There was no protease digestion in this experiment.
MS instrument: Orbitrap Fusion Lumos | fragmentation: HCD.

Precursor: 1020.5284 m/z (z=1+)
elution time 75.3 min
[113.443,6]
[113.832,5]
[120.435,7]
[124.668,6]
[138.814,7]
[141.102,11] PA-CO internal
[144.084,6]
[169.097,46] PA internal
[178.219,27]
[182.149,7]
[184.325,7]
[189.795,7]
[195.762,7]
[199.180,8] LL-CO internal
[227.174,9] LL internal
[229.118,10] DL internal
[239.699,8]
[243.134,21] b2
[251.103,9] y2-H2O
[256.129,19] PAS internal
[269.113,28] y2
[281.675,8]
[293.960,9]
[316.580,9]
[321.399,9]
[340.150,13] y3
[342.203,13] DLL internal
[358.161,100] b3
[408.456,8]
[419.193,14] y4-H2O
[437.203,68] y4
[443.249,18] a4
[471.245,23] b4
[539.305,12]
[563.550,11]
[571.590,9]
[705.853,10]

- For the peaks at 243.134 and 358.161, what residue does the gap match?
  The peaks are 115.027 apart, matching aspartate (D) with residue mass 115.027.

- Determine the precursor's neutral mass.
  In daltons, 1019.521, from (m/z − 1.00728) × 1.

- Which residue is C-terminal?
  Tyrosine, Y.

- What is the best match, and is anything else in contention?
  IEDLLPASY [99%]

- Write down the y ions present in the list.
  y2, y3 and y4.